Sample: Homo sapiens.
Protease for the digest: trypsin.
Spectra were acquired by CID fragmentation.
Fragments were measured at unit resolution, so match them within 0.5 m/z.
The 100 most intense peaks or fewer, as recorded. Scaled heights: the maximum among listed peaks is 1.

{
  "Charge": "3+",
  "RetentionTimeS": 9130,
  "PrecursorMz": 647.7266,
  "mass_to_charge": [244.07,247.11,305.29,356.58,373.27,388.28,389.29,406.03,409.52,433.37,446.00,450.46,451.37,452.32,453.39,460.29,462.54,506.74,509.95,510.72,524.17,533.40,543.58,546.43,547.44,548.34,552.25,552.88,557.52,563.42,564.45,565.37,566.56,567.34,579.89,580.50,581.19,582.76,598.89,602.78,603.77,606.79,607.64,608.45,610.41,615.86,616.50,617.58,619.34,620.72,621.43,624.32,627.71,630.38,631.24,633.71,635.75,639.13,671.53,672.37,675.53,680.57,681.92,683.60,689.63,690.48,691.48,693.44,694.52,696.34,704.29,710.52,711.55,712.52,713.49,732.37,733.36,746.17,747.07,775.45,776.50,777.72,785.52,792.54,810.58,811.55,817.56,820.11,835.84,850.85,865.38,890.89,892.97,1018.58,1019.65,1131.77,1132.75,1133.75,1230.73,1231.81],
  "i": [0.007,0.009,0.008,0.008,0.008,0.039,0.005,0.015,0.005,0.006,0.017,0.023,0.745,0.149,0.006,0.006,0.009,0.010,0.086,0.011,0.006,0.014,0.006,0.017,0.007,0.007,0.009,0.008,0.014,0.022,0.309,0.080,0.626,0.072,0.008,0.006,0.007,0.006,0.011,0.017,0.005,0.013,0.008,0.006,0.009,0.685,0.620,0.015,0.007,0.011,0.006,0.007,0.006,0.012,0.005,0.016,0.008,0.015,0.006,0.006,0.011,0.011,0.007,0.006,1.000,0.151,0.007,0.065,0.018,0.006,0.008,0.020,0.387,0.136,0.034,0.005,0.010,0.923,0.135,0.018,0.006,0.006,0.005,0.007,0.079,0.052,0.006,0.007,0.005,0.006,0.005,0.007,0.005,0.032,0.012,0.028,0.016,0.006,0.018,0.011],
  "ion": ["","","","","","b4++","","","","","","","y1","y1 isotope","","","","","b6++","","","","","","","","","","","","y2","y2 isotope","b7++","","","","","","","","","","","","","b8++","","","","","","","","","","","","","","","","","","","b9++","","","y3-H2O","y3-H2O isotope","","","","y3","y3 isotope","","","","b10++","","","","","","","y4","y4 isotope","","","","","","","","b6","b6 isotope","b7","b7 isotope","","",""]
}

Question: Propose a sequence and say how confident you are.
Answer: (+304.21)-LDIEDQLVFLK(+304.21)
Match confidence: 99%